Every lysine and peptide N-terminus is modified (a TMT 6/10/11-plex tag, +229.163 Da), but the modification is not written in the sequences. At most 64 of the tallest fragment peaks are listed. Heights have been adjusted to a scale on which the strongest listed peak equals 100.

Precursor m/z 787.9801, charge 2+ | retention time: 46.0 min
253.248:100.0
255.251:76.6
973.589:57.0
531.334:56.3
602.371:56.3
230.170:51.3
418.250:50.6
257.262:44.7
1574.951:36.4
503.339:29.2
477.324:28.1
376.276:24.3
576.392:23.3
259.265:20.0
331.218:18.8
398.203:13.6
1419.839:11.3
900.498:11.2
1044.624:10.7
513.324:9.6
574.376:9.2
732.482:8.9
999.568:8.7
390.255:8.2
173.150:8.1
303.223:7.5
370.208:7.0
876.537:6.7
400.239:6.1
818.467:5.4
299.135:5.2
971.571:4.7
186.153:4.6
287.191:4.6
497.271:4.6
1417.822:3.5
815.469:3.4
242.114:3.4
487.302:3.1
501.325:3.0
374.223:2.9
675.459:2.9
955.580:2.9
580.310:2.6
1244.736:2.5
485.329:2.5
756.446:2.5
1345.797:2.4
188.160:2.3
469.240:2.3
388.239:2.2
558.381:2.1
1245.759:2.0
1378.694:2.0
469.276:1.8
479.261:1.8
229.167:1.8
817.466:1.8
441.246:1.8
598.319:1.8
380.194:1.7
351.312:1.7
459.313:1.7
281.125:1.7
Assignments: 376.276 [y1]; 477.324 [y2]; 576.392 [y3]; 675.459 [y4]; 732.482 [y5]; 876.537 [y7]; 973.589 [y8]; 487.302 [y8++]; 1044.624 [y9]; 1244.736 [y11]; 331.218 [b1]; 418.250 [b2]; 531.334 [b3]; 602.371 [b4]; 756.446 [b6]; 900.498 [b8]; 999.568 [b9]; 459.313 [y2-H2O]; 558.381 [y3-H2O]; 955.580 [y8-H2O]; 400.239 [b2-H2O]; 513.324 [b3-H2O]; 303.223 [a1]; 390.255 [a2]; 503.339 [a3]; 574.376 [a4]; 971.571 [a9]; 1574.951 [precursor]; 242.114 [int PGS]; 299.135 [int PGSG]; 398.203 [int PGSGV]; 497.271 [int PGSGVV]; 230.170 [tag ion]
ID: TSLAPGSGVVTK [0.99]
Formula: C64[13C]8H125N15[15N]2O21 | Intensity explained: 63% | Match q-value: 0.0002 | Observed mass: 1573.946 Da

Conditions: Sample from Lathyrus oleraceus subsp. oleraceus. Sample conditions: material: seed protein isolate. The protease here was trypsin. The instrument in this experiment was Q Exactive.